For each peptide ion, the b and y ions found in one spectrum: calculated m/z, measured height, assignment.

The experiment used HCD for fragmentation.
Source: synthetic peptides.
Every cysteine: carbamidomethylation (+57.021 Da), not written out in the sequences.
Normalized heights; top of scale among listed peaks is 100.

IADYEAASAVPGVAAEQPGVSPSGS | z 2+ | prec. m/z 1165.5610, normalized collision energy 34
185.128 2 b2+
250.103 5 y3+
300.155 9 b3+
347.156 53 y4+
434.188 31 y5+
590.278 3 y7+
592.261 7 b5+
663.298 5 b6+
687.331 100 y8+
734.336 5 b7+
815.389 5 y9+
821.368 6 b8+
892.405 6 b9+
991.473 5 b10+
1339.649 14 y15+

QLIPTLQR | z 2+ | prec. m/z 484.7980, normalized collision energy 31
175.119 30 y1+
242.150 30 b2+
303.178 4 y2+
307.685 29 y5++
355.234 10 b3+
364.227 6 y6++
416.262 6 y3+
517.309 9 y4+
553.334 2 b5+
614.362 100 y5+
727.446 27 y6+
840.530 5 y7+

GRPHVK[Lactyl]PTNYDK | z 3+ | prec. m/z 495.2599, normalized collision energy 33
147.113 40 y1+
156.095 2 b3++
214.130 13 b2+
224.624 24 b4++
262.140 20 y2+
274.159 11 b5++
369.177 16 y6++
374.217 57 b6++
422.743 5 b7++
425.203 13 y3+
448.242 84 b4+
469.235 3 y7++
473.267 15 b8++
530.288 16 b9++
539.246 13 y4+
547.310 58 b5+
611.820 9 b10++
635.825 4 y10++
640.294 20 y5+
669.333 4 b11++
737.346 100 y6+
747.426 65 b6+
937.463 19 y7+
1059.569 7 b9+

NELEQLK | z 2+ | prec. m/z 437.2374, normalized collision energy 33
147.113 64 y1+
244.093 35 b2+
357.177 11 b3+
388.255 68 y3+
517.298 63 y4+
630.382 100 y5+
759.425 34 y6+

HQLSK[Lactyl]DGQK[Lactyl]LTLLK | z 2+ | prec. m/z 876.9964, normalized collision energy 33
147.113 37 y1+
260.197 28 y2+
266.125 100 b2+
373.281 22 y3+
379.209 21 b3+
466.241 9 b4+
474.329 35 y4+
583.794 52 b9++
587.413 18 y5+
640.336 12 b10++
666.357 8 b5+
690.859 32 b11++
781.384 38 b6+
787.529 12 y6+
966.464 43 b8+
972.609 30 y8+
1087.636 21 y9+
1166.580 41 b9+
1279.664 19 b10+
1287.752 7 y10+
1374.784 55 y11+
1380.712 25 b11+
1487.868 71 y12+
1493.796 22 b12+
1606.880 14 b13+
1615.927 8 y13+